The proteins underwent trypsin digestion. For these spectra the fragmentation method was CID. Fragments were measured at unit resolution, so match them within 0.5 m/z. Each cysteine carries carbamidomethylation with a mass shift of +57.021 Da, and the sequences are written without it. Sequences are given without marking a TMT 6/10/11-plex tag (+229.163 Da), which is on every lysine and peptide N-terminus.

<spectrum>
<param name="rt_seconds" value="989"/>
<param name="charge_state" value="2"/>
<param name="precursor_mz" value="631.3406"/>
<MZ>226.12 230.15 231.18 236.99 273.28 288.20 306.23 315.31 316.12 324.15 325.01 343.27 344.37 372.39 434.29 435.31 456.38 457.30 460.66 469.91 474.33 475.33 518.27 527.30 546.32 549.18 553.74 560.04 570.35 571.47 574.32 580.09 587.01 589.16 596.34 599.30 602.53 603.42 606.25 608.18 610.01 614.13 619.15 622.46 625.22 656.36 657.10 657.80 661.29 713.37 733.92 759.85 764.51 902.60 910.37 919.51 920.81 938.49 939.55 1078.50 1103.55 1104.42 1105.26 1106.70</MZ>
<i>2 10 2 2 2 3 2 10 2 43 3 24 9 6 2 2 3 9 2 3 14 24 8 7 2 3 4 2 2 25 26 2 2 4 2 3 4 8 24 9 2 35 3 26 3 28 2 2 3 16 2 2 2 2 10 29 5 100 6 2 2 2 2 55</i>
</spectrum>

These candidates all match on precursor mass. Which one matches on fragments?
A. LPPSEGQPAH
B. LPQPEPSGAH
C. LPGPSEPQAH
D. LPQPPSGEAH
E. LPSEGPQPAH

Option E, LPSEGPQPAH. b and y ions that find a matching peak: 6 for A, 4 for B, 4 for C, 4 for D and 11 for E.

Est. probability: 99%
Identified fragments:
mz,ion
324.15,y3 +PAH
549.18,y5 +PQ
606.25,y6 +G
919.51,y9 +PSE
343.27,b1 +L
527.30,b3 +PS
656.36,b4 +E
713.37,b5 +G
938.49,b7 +PQ
1106.70,b9 +PA
306.23,y3-H2O
589.16,y6-NH3
315.31,a1
622.46,p-H2O 2+
939.55,b7 isotope